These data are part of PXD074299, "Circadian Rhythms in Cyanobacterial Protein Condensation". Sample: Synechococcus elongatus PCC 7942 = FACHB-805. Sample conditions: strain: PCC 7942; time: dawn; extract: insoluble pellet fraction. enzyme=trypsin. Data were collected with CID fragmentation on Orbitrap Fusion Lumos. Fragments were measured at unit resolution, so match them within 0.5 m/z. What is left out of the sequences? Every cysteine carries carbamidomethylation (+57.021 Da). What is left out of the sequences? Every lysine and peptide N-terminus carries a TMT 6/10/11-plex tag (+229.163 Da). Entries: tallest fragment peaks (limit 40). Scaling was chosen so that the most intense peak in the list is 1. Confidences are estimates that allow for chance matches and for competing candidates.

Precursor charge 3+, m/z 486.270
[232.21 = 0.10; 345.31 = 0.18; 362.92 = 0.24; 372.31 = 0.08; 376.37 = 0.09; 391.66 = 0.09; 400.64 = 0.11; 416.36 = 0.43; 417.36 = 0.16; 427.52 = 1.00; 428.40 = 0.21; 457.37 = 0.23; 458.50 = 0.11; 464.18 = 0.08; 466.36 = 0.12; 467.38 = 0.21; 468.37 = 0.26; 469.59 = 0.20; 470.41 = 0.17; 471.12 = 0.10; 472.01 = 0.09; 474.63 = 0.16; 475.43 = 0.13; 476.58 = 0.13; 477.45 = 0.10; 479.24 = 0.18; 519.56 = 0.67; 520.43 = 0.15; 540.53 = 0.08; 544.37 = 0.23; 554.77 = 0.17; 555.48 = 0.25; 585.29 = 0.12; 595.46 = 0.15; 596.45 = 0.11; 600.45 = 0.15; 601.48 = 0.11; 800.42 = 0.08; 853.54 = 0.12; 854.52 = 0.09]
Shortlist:
  EPGDTALGQALR (0.60)
Fragment ions:
| m/z | ion |
|---|---|
| 544.37 | y5 |
| 800.42 | b6 |
| 400.64 | b6^2+ |
| 457.37 | b7^2+ |
| 585.29 | b10^2+ |